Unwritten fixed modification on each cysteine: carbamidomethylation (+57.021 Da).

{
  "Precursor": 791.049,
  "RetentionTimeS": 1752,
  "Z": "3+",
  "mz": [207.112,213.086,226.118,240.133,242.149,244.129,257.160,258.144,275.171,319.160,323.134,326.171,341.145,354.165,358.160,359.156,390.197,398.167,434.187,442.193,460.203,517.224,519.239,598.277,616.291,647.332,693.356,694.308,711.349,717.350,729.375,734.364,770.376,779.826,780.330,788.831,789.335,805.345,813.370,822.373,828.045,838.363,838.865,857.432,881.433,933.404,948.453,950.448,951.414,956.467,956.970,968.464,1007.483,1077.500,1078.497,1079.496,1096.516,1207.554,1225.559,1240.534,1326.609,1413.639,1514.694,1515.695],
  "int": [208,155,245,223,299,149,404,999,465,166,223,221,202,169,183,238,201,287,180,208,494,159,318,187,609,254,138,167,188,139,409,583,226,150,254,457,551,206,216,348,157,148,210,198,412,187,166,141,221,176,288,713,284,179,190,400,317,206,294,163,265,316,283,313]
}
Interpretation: DDKTGVIQTSTEQSFSKEDQK
How sure: near certain
Also possible: none
Modifications: none
Elemental formula: C98H159N27O41
Calculated monoisotopic mass: 2370.1187 Da
Intensity explained: 61%
From protein: Microtubule-associated protein 2 (Map2, P20357)
Measured neutral mass: 2370.125 Da
Order not fixed by the main ion series: D1-K3, Q20-K21
Identified fragments:
mz,ion
242.149,int IQ
244.129,int DK
257.160,y2-H2O
258.144,y2-NH3
275.171,y2
341.145,b3-H2O
359.156,b3
390.197,y3
442.193,b4-H2O
460.203,b4
517.224,b5
519.239,y4
598.277,b6-H2O
616.291,b6
647.332,y5
729.375,b7
734.364,y6
813.370,y14-NH3++
857.432,b8
881.433,y7
950.448,y8-H2O
956.467,y17++
956.970,y17++ isotope
968.464,y8
1079.496,y9-NH3
1096.516,y9
1207.554,y10-H2O
1225.559,y10
1326.609,y11
1413.639,y12
1514.694,y13
1515.695,y13 isotope

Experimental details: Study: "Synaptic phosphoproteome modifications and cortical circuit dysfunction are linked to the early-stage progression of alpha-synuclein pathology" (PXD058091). Sample from Mus musculus. Experimental condition: strain: C57; material: sensorimotor cortex homogenate; treatment: alpha-synuclein preformed fibrils; time: 3 months post-injection; extract: phosphopeptide enrichment (PolyMAC). Protease: trypsin. Spectra from Orbitrap Fusion Lumos, fragmentation method HCD.